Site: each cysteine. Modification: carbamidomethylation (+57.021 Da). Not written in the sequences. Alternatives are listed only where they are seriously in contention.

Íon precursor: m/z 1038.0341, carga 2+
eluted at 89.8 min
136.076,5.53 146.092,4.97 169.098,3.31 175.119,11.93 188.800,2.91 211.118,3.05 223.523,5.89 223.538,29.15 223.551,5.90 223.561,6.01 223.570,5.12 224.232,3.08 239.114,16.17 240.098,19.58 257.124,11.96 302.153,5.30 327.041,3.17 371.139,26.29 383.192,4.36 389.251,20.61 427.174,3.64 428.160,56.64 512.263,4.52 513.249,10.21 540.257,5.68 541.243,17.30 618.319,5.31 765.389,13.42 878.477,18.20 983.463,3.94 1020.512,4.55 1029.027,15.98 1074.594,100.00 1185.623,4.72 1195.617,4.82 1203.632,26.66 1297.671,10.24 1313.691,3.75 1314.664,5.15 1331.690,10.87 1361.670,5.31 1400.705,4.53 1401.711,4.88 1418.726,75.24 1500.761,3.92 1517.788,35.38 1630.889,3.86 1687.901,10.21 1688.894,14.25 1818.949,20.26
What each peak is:
175.119	y1 +R
389.251	y3 +TI
618.319	y5 +ND
765.389	y6 +F
878.477	y7 +L
1074.594	y9 +PV
1203.632	y10 +E
1331.690	y11 +Q
1418.726	y12 +S
1517.788	y13 +V
1630.889	y14 +L
1687.901	y15 +G
1818.949	y16 +M
257.124	b2 +QQ
1185.623	y10-H2O
1313.691	y11-H2O
1314.664	y11-NH3
1400.705	y12-H2O
1401.711	y12-NH3
1500.761	y13-NH3
239.114	b2-H2O
240.098	b2-NH3
371.139	b3-NH3
427.174	b4-H2O
428.160	b4-NH3
540.257	b5-H2O
541.243	b5-NH3
983.463	b9-H2O
1029.027	precursor-H2O++
302.153	int MGL
1688.894	y15 isotope
Putative IDs:
#1 QQMGLVSQEPVLFNDTIR, very high, 99%
Error: +0.9 ppm; Share of listed intensity explained: 82%; Bond coverage: 13 of 17; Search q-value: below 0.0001

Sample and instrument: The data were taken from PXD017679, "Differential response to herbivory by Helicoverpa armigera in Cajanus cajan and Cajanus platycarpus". Sample source (organism): Cajanus cajan. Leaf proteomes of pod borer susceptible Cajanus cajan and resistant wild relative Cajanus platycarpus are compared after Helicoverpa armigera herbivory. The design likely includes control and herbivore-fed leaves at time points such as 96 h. Leaf protein extraction, FASP digestion with trypsin, C18 stage-tip cleanup, LC-MS/MS on Q Exactive HF. Recorded for this sample: material: leaf. Proteolysis was carried out with trypsin. Note that the instrument was Q Exactive HF.